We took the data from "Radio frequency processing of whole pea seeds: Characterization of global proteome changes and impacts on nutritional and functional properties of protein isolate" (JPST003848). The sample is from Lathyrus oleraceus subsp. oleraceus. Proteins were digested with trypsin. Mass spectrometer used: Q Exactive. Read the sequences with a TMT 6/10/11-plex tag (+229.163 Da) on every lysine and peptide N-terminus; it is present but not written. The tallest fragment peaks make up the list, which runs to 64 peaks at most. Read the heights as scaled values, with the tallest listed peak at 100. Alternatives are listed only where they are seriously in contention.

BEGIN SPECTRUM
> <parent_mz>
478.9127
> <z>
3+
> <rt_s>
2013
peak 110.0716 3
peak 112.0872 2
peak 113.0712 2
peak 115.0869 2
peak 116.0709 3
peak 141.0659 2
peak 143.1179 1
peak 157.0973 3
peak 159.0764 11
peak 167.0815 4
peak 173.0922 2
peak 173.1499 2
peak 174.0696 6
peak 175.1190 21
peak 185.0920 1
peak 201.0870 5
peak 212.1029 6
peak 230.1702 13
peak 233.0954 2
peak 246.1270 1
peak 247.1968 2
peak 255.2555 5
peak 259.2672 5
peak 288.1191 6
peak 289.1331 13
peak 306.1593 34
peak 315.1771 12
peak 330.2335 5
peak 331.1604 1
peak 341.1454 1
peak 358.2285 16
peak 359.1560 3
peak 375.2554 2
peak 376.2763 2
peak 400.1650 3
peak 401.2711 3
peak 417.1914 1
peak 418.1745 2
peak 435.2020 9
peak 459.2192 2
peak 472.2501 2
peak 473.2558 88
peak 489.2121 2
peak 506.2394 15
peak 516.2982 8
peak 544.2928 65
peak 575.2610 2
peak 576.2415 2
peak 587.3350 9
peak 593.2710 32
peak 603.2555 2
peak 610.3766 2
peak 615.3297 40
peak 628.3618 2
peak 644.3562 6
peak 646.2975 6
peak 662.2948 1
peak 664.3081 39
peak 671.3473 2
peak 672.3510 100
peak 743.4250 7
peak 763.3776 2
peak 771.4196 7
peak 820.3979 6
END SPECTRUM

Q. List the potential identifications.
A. QDAAGVASAEMR
Assignment confidence: 99%

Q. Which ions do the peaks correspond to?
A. 672.35 [b5]; 473.26 [b2]; 544.29 [b3]; 615.33 [b4]; 664.31 [y6]; 306.16 [y2]; 593.27 [y5]; 175.12 [y1]; 358.23 [b1]; 506.24 [y4]; 289.13 [y2-NH3]; 230.17 [cleaved tag]; 159.08 [int AS]; 587.34 [a4]; 435.20 [y3]; 516.30 [a3]; 743.43 [a6]; 771.42 [b6]; 646.30 [y6-H2O]; 288.12 [int SAE]; 820.40 [y8]; 644.36 [a5]; 330.23 [a1]; 201.09 [int AE]; 359.16 [int ASAE]; 157.10 [int GV]; 112.09 [imm R-NH3]; 141.07 [int AS-H2O]; 418.17 [y3-NH3]; 173.09 [int AE-CO]; 763.38 [y7]; 575.26 [y5-H2O]; 489.21 [y4-NH3]; 576.24 [y5-NH3]; 417.19 [y3-H2O]

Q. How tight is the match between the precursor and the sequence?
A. Theoretical m/z 478.9118; mass error +1.9 ppm.

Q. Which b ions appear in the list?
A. b1, b2, b3, b4, b5 and b6.

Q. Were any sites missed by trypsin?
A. Count: 0.

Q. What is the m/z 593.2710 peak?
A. The peak at m/z 593.2710 is the ion y5, which here means the last 5 residues (SAEMR), charge 1+.